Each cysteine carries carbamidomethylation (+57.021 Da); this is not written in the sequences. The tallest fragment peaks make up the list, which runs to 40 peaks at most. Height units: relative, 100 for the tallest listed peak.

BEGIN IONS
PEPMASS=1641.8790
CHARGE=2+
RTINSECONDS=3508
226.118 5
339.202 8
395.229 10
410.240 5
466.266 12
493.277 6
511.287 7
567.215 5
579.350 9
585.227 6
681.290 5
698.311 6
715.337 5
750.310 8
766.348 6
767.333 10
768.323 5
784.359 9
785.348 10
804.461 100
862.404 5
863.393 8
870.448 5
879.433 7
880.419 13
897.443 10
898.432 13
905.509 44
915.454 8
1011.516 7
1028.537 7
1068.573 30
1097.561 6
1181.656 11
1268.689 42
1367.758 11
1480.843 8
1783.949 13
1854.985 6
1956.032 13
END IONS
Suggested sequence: ITNNNSASIISLVTASTDLVSLYTPQLATFK
Conf.: 0.99
Modified residues: none; Calculated monoisotopic mass: 3281.7395 Da; Precursor mass error: +1.2 ppm; Intensity explained: 82%; Cleavages seen: 16 of 30; Protein match: Uncharacterized protein (Fjoh_5040, A5F9T6); Protein positions: 114-144
Peak identities:
- 395.229: y3
- 466.266: y4
- 579.350: y5
- 804.461: y7
- 905.509: y8
- 1068.573: y9
- 1181.656: y10
- 1268.689: y11
- 1367.758: y12
- 1480.843: y13
- 1783.949: y16
- 1854.985: y17
- 1956.032: y18
- 715.337: b7
- 915.454: b9
- 1028.537: b10
- 698.311: b7-NH3
- 784.359: b8-H2O
- 785.348: b8-NH3
- 897.443: b9-H2O
- 898.432: b9-NH3
- 1011.516: b10-NH3
- 1097.561: b11-H2O
- 226.118: PQ internal
- 339.202: PQL internal
- 410.240: PQLA internal
- 511.287: PQLAT internal

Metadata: Species: Flavobacterium johnsoniae UW101. Conditions of this sample: strain: UW101; extract: SDS-PAGE gel bands, trypsin digest. Protein cleavage by trypsin. The instrument used was Orbitrap Fusion Lumos.